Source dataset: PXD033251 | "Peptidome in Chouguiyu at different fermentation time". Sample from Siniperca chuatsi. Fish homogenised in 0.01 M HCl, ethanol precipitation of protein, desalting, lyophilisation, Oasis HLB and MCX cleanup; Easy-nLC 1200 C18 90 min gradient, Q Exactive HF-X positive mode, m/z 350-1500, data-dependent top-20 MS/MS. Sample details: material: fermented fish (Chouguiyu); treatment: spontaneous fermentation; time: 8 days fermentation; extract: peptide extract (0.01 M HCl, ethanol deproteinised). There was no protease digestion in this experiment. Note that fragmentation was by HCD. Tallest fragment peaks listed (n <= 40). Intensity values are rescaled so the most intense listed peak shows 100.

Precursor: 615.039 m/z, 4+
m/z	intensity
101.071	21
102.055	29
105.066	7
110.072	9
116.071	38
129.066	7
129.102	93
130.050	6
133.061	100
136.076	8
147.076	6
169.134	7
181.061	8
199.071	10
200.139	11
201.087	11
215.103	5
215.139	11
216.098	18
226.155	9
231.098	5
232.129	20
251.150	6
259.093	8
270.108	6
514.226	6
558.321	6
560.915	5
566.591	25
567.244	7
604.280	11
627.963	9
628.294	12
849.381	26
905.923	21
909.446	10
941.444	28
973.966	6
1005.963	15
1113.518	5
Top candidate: KVQHEM(ox)EEAQERADIAESQVN
Confidence in the match: 90%
Mods: oxidation on M6 | Theoretical neutral mass: 2456.1238 Da | Backbone bonds with an ion: 7 of 20 | Precursor neutral mass: 2456.127 Da
Fragment annotation:
Imm-Q 101.071
Imm-E 102.055
Imm-H 110.072
y(1) 133.061
internal EA 201.087
y(2)-NH3 215.103
internal SQ 216.098
internal EE-CO 231.098
y(2) 232.129
internal EE 259.093
b(8)(2+) 514.226
b(14)(3+) 566.591
b(15)(3+) 604.280
b(16)(3+) 627.963
b(16)(3+) iso1 628.294
b(14)(2+) 849.381
b(15)(2+) 905.923
b(16)(2+) 941.444
b(17)(2+) 1005.963
b(19)(2+) 1113.518